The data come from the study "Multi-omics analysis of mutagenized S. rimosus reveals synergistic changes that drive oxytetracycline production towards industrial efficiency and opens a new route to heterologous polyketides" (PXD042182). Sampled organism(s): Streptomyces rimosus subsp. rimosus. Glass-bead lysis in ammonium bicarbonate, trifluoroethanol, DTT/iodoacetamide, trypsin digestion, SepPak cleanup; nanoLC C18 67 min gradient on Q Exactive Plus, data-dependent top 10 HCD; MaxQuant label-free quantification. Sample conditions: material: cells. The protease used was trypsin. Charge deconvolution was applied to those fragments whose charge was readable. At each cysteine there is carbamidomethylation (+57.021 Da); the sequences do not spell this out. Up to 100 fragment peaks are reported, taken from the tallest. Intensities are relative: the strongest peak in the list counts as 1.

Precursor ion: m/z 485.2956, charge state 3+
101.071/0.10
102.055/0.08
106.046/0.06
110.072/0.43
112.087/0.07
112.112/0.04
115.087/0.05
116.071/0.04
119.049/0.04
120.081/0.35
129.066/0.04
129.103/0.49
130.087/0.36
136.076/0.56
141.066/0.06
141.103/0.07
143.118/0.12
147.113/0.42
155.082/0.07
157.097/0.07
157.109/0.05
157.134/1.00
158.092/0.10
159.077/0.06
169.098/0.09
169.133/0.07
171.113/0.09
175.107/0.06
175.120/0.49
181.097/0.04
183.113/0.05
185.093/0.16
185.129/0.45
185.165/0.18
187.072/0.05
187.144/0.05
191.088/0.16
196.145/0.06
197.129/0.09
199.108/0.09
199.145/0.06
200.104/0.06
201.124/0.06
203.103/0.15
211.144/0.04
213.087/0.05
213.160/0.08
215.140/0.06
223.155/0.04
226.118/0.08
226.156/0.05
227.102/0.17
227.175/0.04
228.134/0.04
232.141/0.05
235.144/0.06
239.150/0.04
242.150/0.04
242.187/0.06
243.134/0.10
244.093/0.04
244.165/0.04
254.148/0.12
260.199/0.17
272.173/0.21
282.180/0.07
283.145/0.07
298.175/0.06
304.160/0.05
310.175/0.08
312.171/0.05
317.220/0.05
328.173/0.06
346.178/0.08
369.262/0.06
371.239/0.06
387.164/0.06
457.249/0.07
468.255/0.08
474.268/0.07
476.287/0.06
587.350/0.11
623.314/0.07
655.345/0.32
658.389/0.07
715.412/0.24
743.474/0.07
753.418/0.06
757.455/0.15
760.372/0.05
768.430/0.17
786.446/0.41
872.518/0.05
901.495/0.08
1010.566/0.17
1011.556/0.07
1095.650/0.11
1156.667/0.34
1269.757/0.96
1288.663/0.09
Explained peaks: 147.113 is y1 +K, 260.199 is y2 +I, 317.220 is y3 +G, 901.495 is y9, 1156.667 is y11 +VR, 1269.757 is y12 +L, 185.129 is b2 +AL, 129.103 is y1-H2O, 130.087 is y1-NH3, 242.187 is y2-H2O, 786.446 is y8-H2O, 157.134 is a2, 369.262 is int. LVR, 102.055 is imm(E), 112.087 is imm(R-NH3)
Peptide: ALLVRPGTELSGIK
Certainty: 0.60
Precursor neutral mass: 1452.865 Da